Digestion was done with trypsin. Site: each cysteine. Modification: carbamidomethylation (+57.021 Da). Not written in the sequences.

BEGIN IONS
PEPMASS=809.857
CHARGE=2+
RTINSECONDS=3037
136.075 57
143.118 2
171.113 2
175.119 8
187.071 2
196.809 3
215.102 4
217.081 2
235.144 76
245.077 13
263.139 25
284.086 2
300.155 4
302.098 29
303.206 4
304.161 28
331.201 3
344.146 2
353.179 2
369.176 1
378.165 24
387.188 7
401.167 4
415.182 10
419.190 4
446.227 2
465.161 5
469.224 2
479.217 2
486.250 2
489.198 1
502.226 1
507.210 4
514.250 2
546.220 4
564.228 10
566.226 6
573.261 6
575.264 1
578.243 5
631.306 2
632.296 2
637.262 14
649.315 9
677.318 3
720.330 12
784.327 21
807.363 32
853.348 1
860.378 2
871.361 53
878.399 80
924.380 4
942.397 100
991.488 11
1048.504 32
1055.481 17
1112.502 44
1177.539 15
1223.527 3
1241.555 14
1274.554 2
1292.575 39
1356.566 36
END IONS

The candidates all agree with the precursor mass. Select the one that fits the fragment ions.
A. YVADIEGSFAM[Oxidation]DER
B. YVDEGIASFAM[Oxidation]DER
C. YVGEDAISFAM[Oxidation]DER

B, i.e. YVDEGIASFAM[Oxidation]DER. Number of matched b and y ions: 9 for A, 17 for B and 11 for C.

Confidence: near certain
Ion assignments: 175.119 is y1 +R; 304.161 is y2 +E; 419.190 is y3 +D; 566.226 is y4 +M[Oxidation]; 637.262 is y5 +A; 784.327 is y6 +F; 871.361 is y7 +S; 942.397 is y8 +A; 1055.481 is y9 +I; 1112.502 is y10 +G; 1241.555 is y11 +E; 1356.566 is y12 +D; 263.139 is b2 +YV; 378.165 is b3 +D; 507.210 is b4 +E; 564.228 is b5 +G; 677.318 is b6 +I; 502.226 is y4-CH4SO; 573.261 is y5-CH4SO; 720.330 is y6-CH4SO; 807.363 is y7-CH4SO; 853.348 is y7-H2O; 878.399 is y8-CH4SO; 924.380 is y8-H2O; 991.488 is y9-CH4SO; 1048.504 is y10-CH4SO; 1223.527 is y11-H2O; 1292.575 is y12-CH4SO; 489.198 is b4-H2O; 546.220 is b5-H2O; 235.144 is a2; 479.217 is a4; 649.315 is a6; 143.118 is internal-GI-CO; 171.113 is internal-GI; 187.071 is internal-EG; 215.102 is internal-VD; 217.081 is internal-DE-CO; 245.077 is internal-DE; 284.086 is internal-DEG-H2O; 300.155 is internal-EGI; 302.098 is internal-DEG; 344.146 is internal-VDE; 401.167 is internal-VDEG; 415.182 is internal-DEGI; 136.075 is imm. Y